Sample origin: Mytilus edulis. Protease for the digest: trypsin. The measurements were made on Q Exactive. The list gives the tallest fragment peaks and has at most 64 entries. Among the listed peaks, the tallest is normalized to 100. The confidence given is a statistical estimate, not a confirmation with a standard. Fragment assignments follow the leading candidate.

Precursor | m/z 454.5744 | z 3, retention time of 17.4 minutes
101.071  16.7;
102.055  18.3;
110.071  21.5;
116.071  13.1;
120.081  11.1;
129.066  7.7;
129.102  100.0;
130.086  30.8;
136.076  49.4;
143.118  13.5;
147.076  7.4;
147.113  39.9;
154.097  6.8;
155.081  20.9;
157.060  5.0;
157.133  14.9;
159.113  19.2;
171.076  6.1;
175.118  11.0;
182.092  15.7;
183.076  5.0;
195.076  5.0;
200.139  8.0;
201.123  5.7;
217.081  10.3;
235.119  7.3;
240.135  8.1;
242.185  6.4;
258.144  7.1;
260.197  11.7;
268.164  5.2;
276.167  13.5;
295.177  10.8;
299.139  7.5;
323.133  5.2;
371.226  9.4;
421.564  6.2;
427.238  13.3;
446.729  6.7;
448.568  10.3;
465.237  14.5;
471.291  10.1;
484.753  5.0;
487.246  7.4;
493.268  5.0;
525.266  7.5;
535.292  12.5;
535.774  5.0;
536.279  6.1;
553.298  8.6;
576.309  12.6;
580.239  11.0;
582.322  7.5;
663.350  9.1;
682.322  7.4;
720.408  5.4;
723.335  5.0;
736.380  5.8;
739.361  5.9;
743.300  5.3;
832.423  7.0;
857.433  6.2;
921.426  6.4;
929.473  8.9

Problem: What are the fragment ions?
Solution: 147.113 y1, 260.197 y2, 535.292 y4, 663.350 y5, 921.426 y7, 525.266 y8++, 129.102 y1-H2O, 130.086 y1-NH3, 242.185 y2-H2O, 371.226 y3-NH3, 471.291 y4-CH4SO, 857.433 y7-CH4SO, 493.268 y8-CH4SO++, 182.092 b2-H2O, 183.076 b2-NH3, 295.177 b3-H2O, 553.298 b5-NH3, 101.071 a1, 448.568 prec-H2O+++, 102.055 immonium E

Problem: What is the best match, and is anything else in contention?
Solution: QAIKEEQM[Oxidation]QIK
Assignment confidence: secure, 99%